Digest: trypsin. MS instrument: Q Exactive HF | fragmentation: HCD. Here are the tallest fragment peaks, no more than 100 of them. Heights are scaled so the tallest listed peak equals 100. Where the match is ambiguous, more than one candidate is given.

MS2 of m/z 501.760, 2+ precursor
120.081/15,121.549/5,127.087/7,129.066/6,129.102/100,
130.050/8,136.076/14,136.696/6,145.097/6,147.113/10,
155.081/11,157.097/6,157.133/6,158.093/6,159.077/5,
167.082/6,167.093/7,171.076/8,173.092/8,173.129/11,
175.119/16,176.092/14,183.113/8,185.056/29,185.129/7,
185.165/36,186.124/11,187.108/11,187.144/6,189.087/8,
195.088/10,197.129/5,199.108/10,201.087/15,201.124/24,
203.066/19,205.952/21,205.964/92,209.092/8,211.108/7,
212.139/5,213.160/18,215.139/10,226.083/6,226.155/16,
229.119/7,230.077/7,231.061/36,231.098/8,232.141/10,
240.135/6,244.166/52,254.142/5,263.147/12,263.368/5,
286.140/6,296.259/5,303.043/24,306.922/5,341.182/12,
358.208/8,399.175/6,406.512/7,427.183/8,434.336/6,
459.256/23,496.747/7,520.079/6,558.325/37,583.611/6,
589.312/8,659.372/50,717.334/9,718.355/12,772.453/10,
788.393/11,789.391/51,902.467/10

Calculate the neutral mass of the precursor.
By the relation M = (m/z − 1.00728) × 2, M is 1001.505 Da.

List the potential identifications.
DDLTVTNPK (confident, 99%)

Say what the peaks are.
y1-H2O at 129.102; y2 at 244.166; y6 at 659.372; y5 at 558.325; b2 at 231.061; y4 at 459.256; a2 at 203.066; y2-H2O at 226.155; y3-NH3 at 341.182; y7 at 772.453; y1 at 147.113; y3 at 358.208; b4-H2O at 427.183

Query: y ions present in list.
y1, y2, y3, y4, y5, y6 and y7.

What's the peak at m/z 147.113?
m/z 147.113 is identified as y1, representing the last residue (K), charge 1+.